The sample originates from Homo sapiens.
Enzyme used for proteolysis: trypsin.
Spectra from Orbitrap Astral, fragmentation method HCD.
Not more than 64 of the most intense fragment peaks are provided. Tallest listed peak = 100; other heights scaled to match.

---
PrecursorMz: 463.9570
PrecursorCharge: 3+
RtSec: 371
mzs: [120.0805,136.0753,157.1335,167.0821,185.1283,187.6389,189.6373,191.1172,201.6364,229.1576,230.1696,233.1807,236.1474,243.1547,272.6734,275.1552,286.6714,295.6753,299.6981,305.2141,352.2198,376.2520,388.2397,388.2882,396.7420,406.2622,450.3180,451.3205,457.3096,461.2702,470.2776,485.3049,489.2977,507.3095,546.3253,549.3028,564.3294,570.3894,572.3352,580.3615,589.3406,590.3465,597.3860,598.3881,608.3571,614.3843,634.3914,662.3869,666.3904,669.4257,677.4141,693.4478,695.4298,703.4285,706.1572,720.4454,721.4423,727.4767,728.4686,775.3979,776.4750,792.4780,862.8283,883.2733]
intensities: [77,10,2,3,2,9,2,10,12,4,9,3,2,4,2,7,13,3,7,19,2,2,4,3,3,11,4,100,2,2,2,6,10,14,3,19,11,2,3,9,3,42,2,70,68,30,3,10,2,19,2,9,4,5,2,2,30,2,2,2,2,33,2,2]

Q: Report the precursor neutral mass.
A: 1388.849 Da, calculated as (m/z − 1.00728) × 3.

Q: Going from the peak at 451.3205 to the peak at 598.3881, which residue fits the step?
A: The peaks are 147.0676 apart, matching phenylalanine (F) with residue mass 147.0684.

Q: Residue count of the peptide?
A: The peptide has 7 residues.

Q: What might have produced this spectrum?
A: [+304.2071]-TTTLAFK[+304.2071]
Confidence in the match: 0.99
Runners-up: n/a

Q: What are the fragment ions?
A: {"Imm-F": 120.0805, "int(LA-CO)": 157.1335, "int(LA)": 185.1283, "y2^2": 299.6981, "tag ion": 305.2141, "b1": 406.2622, "y1": 451.3205, "b2-H2O": 489.2977, "b2": 507.3095, "a3": 580.3615, "b3-H2O": 590.3465, "y2": 598.3881, "b3": 608.3571, "y3": 669.4257, "a4": 693.4478, "p^2": 695.4298, "b4-H2O": 703.4285, "b4": 721.4423, "b5": 792.4780}

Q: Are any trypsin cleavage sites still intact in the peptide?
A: None.

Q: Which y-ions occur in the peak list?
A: y1, y2 and y3.

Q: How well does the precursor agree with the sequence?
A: The theoretical value, m/z 463.9581, yields a relative error of -2.4 ppm.

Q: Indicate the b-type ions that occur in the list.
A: b1, b2, b3, b4 and b5.